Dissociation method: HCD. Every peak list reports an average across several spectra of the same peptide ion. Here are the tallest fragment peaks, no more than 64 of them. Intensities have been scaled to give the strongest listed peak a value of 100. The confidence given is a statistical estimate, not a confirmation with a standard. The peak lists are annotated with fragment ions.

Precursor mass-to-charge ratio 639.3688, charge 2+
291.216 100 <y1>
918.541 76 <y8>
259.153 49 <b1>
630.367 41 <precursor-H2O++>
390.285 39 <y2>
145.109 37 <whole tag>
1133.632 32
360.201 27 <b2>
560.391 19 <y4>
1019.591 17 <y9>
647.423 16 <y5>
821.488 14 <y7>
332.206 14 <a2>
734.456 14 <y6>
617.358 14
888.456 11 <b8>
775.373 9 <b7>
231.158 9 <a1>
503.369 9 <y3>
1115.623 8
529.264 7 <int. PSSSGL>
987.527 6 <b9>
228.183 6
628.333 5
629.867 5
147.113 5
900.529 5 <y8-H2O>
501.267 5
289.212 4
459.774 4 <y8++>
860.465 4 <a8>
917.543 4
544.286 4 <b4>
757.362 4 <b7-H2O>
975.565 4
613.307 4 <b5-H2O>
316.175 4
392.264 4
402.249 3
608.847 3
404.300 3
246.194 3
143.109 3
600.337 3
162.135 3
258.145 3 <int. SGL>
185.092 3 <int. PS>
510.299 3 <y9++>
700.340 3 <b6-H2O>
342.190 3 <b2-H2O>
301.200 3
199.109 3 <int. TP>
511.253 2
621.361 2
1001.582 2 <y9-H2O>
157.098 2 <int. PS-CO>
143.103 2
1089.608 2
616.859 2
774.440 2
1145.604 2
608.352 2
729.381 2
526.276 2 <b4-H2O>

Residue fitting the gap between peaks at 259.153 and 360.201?
Gap of 101.048 observed, consistent with residue mass 101.048 for threonine (T).

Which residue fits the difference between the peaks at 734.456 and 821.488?
Here the gap is 87.032, a match for serine (S) with its residue mass of 87.032.

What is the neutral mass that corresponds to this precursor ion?
1276.723 Da, which is the difference m/z − 1.00728 multiplied by 2.

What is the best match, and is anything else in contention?
(+144.10)-NTPSSSGLVK(+144.10) (0.99)

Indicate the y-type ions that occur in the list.
y1, y2, y3, y4, y5, y6, y7, y8 and y9.

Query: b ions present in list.
b1, b2, b4, b7, b8 and b9.

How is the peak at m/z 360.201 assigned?
The peak at m/z 360.201 is b2: the first 2 residues (NT), charge 1+.